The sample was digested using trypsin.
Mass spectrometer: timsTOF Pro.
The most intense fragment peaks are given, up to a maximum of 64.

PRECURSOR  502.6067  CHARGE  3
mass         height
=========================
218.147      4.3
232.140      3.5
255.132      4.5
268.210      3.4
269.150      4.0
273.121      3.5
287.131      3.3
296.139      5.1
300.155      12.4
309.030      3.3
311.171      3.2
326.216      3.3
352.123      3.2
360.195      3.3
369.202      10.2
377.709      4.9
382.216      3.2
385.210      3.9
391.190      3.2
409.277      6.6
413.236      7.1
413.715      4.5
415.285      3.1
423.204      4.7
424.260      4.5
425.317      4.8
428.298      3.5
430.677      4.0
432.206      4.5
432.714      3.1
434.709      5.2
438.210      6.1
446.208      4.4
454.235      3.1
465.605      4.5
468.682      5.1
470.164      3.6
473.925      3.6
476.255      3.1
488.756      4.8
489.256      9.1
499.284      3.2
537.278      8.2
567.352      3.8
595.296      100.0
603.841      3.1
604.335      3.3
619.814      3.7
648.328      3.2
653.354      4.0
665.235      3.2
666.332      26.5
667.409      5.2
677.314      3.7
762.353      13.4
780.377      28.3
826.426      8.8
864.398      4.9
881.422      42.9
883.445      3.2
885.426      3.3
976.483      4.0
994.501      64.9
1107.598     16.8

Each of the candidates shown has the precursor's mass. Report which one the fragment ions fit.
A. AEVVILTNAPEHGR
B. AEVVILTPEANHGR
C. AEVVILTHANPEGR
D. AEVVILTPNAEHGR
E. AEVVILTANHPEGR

AEVVILTNAPEHGR, labeled A. Matched ions (b and y): 10 for A, 8 for B, 7 for C, 8 for D and 8 for E.

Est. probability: 0.99
Peak annotations:
m/z 595.30: y5
m/z 994.50: y9
m/z 881.42: y8
m/z 780.38: y7
m/z 666.33: y6
m/z 1107.60: y10
m/z 762.35: y7-H2O
m/z 300.16: b3
m/z 369.20: y3
m/z 864.40: y8-NH3
m/z 488.76: y9-H2O++
m/z 432.21: y8-H2O++
m/z 976.48: y9-H2O
m/z 232.14: y2
m/z 648.33: y6-H2O
m/z 603.84: y11++